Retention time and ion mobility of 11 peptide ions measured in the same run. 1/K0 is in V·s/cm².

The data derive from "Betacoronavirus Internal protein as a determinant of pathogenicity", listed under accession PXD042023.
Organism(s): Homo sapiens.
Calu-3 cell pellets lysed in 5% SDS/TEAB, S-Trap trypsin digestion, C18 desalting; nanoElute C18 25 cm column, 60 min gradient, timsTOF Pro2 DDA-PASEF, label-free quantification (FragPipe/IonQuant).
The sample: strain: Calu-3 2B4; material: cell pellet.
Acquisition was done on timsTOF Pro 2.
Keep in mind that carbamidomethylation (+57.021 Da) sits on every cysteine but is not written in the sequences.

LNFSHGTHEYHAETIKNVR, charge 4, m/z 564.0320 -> 1/K0 0.893, RT 17.8 min
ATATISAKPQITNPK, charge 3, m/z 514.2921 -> 1/K0 0.844, RT 18.8 min
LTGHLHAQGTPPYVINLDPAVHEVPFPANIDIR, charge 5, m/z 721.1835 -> 1/K0 1.011, RT 45.8 min
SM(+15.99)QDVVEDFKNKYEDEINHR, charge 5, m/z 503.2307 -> 1/K0 0.798, RT 34.0 min
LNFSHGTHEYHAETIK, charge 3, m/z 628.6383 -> 1/K0 0.941, RT 16.9 min
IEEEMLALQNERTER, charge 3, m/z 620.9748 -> 1/K0 0.903, RT 34.7 min
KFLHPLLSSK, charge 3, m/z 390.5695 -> 1/K0 0.779, RT 18.7 min
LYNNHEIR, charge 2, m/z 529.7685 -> 1/K0 0.886, RT 10.5 min
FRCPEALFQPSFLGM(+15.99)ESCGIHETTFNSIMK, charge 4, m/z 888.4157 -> 1/K0 1.046, RT 46.3 min
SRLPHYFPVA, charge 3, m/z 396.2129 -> 1/K0 0.702, RT 30.5 min
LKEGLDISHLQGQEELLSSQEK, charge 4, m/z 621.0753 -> 1/K0 0.929, RT 36.5 min